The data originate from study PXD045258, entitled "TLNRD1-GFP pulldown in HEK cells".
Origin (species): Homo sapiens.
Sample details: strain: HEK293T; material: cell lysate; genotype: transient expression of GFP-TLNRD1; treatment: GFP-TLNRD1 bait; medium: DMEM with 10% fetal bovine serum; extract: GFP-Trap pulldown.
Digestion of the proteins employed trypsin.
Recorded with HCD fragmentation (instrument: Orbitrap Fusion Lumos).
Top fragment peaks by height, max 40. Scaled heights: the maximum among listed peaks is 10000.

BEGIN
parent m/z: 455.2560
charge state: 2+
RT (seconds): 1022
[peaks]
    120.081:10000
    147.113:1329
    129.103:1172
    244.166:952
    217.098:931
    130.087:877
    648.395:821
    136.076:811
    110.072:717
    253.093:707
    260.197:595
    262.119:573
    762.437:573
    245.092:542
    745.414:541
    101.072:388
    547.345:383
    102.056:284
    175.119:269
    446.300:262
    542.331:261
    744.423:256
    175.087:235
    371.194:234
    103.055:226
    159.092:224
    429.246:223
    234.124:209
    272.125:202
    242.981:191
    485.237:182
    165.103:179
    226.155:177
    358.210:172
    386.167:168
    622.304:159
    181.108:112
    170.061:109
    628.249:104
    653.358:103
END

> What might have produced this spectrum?
FNTTSVIK (prob. 0.99)

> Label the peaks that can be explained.
immonium F 120.08, y1 147.11, y1-H2O 129.10, y1-NH3 130.09, y6 648.40, y2 260.20, b2 262.12, y7 762.44, b2-NH3 245.09, y7-NH3 745.41, y5 547.35, y4 446.30, y7-H2O 744.42, a2 234.12

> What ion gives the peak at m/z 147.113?
m/z 147.113 = y1; the last residue (K), charge 1+.

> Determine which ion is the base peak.
The signal at m/z 120.081 is annotated immonium F: the immonium ion of phenylalanine.

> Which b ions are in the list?
b2.

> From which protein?
116 kDa U5 small nuclear ribonucleoprotein component (EFTUD2, Q15029), residues 582 to 589.